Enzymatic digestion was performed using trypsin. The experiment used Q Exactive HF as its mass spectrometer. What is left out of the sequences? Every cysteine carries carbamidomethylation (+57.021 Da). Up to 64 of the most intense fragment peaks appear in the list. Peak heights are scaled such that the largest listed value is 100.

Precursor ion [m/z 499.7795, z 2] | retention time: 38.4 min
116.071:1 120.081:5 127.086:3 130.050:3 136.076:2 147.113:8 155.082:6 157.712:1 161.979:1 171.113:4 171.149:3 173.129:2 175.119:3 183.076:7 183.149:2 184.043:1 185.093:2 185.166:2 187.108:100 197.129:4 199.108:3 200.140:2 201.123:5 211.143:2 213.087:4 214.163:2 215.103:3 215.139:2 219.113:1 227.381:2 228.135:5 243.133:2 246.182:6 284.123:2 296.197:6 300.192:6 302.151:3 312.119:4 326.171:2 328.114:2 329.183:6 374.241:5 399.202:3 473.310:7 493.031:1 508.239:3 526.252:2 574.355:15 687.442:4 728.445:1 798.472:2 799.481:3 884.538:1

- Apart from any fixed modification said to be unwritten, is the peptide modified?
  Yes, list cyclisation to pyroglutamate on the N-terminus.

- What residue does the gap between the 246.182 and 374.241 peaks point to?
  Gap of 128.059 observed, consistent with residue mass 128.059 for glutamine (Q).

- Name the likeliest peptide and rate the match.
  [Gln->pyro-Glu]-QAELTVQVK (secure)

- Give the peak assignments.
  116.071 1 ?
120.081 5 ?
127.086 3 ?
130.050 3 ?
136.076 2 ?
147.113 8 y1
155.082 6 a2
157.712 1 ?
161.979 1 ?
171.113 4 ?
171.149 3 ?
173.129 2 ?
175.119 3 ?
183.076 7 b2
183.149 2 ?
184.043 1 ?
185.093 2 ?
185.166 2 ?
187.108 100 ?
197.129 4 ?
199.108 3 ?
200.140 2 ?
201.123 5 ?
211.143 2 ?
213.087 4 ?
214.163 2 ?
215.103 3 ?
215.139 2 ?
219.113 1 ?
227.381 2 ?
228.135 5 ?
243.133 2 ?
246.182 6 y2
284.123 2 a3
296.197 6 ?
300.192 6 ?
302.151 3 ?
312.119 4 b3
326.171 2 ?
328.114 2 ?
329.183 6 internal-TVQ
374.241 5 y3
399.202 3 ?
473.310 7 y4
493.031 1 ?
508.239 3 b5-H2O
526.252 2 b5
574.355 15 y5
687.442 4 y6
728.445 1 ?
798.472 2 y7-H2O
799.481 3 ?
884.538 1 ?

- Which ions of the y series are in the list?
  y1, y2, y3, y4, y5 and y6.

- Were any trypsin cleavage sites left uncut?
  The peptide contains none.

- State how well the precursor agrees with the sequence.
  The mass error is 0.0 ppm, as the calculated m/z is 499.7795.

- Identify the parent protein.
  Poliovirus receptor (PVR, P15151), residues 322 to 330.